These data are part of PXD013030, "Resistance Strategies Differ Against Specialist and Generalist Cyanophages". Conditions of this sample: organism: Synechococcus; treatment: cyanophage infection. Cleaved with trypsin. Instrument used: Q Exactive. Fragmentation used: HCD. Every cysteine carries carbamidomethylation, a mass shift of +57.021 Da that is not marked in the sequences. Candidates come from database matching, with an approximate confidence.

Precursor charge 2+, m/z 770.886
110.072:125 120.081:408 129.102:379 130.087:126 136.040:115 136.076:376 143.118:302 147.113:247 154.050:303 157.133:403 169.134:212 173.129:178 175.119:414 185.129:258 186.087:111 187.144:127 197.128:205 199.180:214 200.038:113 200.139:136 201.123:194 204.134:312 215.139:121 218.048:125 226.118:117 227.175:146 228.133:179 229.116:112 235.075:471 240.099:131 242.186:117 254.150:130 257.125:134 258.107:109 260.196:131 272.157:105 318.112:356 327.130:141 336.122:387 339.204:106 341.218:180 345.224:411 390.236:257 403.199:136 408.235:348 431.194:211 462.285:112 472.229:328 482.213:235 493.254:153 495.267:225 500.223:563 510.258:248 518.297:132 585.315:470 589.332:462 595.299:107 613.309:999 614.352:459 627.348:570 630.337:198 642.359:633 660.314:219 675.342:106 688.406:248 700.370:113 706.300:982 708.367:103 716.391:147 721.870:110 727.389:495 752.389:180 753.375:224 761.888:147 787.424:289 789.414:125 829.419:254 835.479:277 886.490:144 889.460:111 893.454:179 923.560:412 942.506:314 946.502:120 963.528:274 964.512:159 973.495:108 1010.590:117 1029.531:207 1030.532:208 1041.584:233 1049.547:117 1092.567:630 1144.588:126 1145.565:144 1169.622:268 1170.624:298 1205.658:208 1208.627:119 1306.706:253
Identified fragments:
* 147.113 = y1
* 204.134 = y2
* 390.236 = y4
* 518.297 = y5
* 589.332 = y6
* 688.406 = y7
* 835.479 = y8
* 963.528 = y9
* 1092.567 = y10
* 1205.658 = y11
* 1306.706 = y12
* 235.075 = b2
* 336.122 = b3
* 706.300 = b6
* 129.102 = y1-H2O
* 130.087 = y1-NH3
* 946.502 = y9-NH3
* 318.112 = b3-H2O
* 431.194 = b4-H2O
* 761.888 = p-H2O++
* 120.081 = imm. F
Sequences that fit:
1. SM[+15.9949]TIEQFVAQSVGK: high
Mods: oxidation on M2; Elemental formula: C66H109N17O23S; Calculated monoisotopic mass: 1539.7603 Da; Share of listed intensity explained: 28%; Backbone bonds with an ion: 11 of 13; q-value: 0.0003; Measured neutral mass: 1539.757 Da; Order taken from the database: S1-M2, S11-V12